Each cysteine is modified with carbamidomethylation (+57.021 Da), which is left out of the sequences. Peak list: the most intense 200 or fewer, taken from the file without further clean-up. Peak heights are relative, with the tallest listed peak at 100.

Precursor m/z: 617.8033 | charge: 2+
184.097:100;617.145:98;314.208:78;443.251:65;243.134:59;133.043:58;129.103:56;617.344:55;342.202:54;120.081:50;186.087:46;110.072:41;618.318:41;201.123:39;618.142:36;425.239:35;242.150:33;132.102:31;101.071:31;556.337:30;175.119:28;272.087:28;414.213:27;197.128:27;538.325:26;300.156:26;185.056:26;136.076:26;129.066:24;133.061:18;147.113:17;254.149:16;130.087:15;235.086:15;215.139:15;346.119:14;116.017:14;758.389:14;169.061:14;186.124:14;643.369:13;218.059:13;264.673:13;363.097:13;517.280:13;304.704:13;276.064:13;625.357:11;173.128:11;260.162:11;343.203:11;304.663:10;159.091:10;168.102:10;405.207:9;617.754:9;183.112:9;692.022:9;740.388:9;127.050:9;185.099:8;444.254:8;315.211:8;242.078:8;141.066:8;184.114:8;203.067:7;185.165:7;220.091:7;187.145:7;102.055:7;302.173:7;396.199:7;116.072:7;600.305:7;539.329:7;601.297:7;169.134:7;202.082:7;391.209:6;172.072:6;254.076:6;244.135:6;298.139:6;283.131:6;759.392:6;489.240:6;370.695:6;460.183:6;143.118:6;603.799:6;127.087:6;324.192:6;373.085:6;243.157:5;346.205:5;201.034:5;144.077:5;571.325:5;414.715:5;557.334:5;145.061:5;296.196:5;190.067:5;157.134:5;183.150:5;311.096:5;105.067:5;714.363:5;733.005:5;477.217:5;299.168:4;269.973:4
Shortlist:
  K(succ)ITISDCGQL - 0.99
Mass error: +0.8 ppm
Explained intensity: 37%
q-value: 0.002
Protein: Peptidyl-prolyl cis-trans isomerase A (Ppia, P17742)
Residues: 155-164
Neutral mass: 1233.592 Da
Assignments: 132.102 y1, 260.162 y2, 477.217 y4, 342.202 b2, 443.251 b3, 556.337 b4, 643.369 b5, 758.389 b6, 242.150 y2-H2O, 243.134 y2-NH3, 300.156 y3-NH3, 460.183 y4-NH3, 324.192 b2-H2O, 425.239 b3-H2O, 538.325 b4-H2O, 625.357 b5-H2O, 740.388 b6-H2O, 370.695 b6-H2O^2, 201.123 a1, 314.208 a2, 302.173 internal-TIS, 346.119 internal-CGQ, 363.097 internal-SDC, 101.071 Q immonium, 133.043 C(cam) immonium, 243.157 y2-H2O M+1, 244.135 y2-NH3 M+1, 315.211 a2 M+1, 343.203 b2 M+1, 444.254 b3 M+1, 539.329 b4-H2O M+1, 759.392 b6 M+1

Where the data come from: Taxon: Mus musculus. Experimental condition: strain: C57BL/6; material: brain tissue; treatment: sham (saline injection); time: 3 days after surgery; extract: succinyllysine-enriched peptides. The proteins had been digested by trypsin. How were the spectra acquired? On Q Exactive HF, using HCD.